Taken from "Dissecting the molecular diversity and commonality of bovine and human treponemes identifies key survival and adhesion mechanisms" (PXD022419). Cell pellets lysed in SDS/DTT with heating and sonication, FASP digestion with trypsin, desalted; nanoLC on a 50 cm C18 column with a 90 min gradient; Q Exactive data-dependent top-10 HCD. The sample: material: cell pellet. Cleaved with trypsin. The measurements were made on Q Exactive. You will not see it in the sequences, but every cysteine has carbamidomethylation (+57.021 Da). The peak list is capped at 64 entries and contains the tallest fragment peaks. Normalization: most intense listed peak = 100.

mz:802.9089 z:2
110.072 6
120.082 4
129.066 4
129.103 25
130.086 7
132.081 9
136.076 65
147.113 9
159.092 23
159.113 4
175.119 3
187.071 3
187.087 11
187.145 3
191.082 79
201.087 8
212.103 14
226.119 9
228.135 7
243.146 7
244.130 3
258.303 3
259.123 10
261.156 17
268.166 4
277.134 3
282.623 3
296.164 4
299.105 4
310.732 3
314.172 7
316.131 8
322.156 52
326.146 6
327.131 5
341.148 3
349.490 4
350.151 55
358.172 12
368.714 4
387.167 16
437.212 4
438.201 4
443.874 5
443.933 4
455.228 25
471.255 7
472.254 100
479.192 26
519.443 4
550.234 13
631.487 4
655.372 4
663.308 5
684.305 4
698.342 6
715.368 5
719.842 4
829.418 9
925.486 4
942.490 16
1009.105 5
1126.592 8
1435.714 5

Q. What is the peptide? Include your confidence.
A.
1. YWEAILNKDPNNK | 0.99

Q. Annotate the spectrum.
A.
- 147.113: y1 +K
- 261.156: y2 +N
- 472.254: y4 +PN
- 715.368: y6 +KD
- 829.418: y7 +N
- 942.490: y8 +L
- 350.151: b2 +YW
- 479.192: b3 +E
- 550.234: b4 +A
- 663.308: b5 +I
- 129.103: y1-H2O
- 130.086: y1-NH3
- 243.146: y2-H2O
- 244.130: y2-NH3
- 358.172: y3-NH3
- 455.228: y4-NH3
- 698.342: y6-NH3
- 925.486: y8-NH3
- 322.156: a2
- 201.087: internal EA
- 212.103: internal PN
- 228.135: internal LN
- 296.164: internal EAI-H2O
- 314.172: internal EAI
- 316.131: internal WE
- 326.146: internal PNN
- 327.131: internal DPN
- 387.167: internal WEA
- 471.255: internal LNKD
- 136.076: imm(Y)
- 159.092: imm(W)